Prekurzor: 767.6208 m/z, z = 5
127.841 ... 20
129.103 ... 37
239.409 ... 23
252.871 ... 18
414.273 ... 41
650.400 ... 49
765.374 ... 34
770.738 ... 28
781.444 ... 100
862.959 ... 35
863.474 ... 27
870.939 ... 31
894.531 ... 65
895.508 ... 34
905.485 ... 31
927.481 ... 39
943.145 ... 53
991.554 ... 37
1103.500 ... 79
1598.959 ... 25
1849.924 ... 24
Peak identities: 414.273 [y4] | 650.400 [y6] | 781.444 [y7] | 894.531 [y8] | 1103.500 [b11] | 870.939 [b18(2+)] | 927.481 [b19(2+)] | 943.145 [b27(3+)] | 129.103 [y1-H2O]
Candidates: {"SGGERIDATTDPKGAVANLVEKVFQENIIMVHPAVK": "60%"}

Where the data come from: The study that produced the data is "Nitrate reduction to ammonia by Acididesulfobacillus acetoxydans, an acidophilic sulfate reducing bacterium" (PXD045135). The material is from Acididesulfobacillus acetoxydans. Sample conditions: strain: DSM 29876; material: cells; medium: anoxic basal medium with glycerol and yeast extract; time: mid-exponential phase; treatment: sulfate as electron acceptor (20 mM sulfate). Protein digestion was performed with trypsin. Acquisition: HCD on Orbitrap Exploris 480.